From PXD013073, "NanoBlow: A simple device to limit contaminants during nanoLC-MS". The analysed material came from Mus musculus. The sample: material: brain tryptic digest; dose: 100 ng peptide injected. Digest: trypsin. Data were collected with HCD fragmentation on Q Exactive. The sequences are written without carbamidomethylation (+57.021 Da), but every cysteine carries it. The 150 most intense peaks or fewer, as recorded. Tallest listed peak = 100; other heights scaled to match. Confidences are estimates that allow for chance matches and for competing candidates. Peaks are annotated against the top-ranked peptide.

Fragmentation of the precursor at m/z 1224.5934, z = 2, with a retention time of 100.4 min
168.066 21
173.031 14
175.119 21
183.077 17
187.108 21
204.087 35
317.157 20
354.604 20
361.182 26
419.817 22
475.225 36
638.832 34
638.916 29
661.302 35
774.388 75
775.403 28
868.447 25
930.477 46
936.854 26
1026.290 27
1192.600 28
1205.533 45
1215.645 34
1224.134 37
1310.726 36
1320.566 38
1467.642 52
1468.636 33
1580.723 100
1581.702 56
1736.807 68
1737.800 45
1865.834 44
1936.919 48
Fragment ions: 175.119 (y1), 361.182 (y3), 475.225 (y4), 661.302 (y5), 774.388 (y6), 930.477 (y8), 1205.533 (y10), 1320.566 (y11), 1467.642 (y12), 1580.723 (y13), 1736.807 (y15), 868.447 (b9), 187.108 (a2), 1468.636 (y12 iso1), 1737.800 (y15 iso1)
Leading candidate: DVLGQAQGVLFDCDGVLWNGER
Confidence: 0.99
Chemical formula: C106H162N30O35S | Precursor error: +7.5 ppm | Backbone bonds with an ion: 11 of 21 | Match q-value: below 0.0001 | Protein's organism: Mus musculus